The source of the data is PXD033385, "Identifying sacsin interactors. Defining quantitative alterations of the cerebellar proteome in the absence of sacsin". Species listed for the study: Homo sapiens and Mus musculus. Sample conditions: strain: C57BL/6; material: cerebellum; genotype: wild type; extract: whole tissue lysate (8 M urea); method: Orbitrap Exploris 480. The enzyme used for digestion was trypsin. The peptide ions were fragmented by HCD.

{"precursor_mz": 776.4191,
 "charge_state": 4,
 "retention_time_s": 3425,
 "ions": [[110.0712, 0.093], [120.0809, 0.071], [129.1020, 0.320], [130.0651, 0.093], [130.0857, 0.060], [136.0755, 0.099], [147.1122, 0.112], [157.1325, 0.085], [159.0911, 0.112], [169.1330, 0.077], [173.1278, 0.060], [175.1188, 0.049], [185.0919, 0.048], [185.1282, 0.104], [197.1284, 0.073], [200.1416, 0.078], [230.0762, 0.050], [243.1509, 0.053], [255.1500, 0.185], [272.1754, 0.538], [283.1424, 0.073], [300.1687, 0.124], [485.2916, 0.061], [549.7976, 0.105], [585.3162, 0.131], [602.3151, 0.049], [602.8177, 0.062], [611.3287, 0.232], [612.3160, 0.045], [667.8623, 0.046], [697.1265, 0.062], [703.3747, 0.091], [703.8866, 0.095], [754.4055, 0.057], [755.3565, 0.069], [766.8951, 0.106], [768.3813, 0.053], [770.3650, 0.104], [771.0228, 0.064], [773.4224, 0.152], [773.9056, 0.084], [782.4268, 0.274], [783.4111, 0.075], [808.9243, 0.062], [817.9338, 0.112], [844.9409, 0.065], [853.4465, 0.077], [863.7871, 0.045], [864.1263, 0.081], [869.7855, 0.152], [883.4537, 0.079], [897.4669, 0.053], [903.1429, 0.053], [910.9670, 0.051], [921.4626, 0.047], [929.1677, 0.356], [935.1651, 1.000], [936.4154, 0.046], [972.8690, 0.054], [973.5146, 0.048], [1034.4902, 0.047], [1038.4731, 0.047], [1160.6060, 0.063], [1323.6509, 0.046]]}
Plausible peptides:
1. WLPVSLRPVYADAAGTALPAARPEDGRPR: 0.90
Mods: none | Theoretical neutral mass: 3101.6523 Da | Precursor mass error: -1.6 ppm | Bonds covered: 13 of 28 | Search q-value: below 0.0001 | Observed mass: 3101.647 Da
Annotated peaks: 136.08: immonium Y | 157.13: int. AL-CO | 159.09: immonium W | 169.13: int. PV-CO | 175.12: y1 | 185.13: int. AL | 197.13: int. PV | 243.15: y4 2+ | 255.15: y2-NH3 | 272.18: y2 | 300.17: b2 | 485.29: y4 | 602.32: y11-H2O 2+ | 602.82: y11-NH3 2+ | 611.33: y11 2+ | 667.86: y12 2+ | 703.37: y13 2+ | 773.42: y15-H2O 2+ | 773.91: y15-NH3 2+ | 782.43: y15 2+ | 808.92: y16-H2O 2+ | 817.93: y16 2+ | 844.94: y17-NH3 2+ | 853.45: y17 2+ | 869.79: y25 3+ | 910.97: y18 2+ | 935.17: y27 3+ | 972.87: y28 3+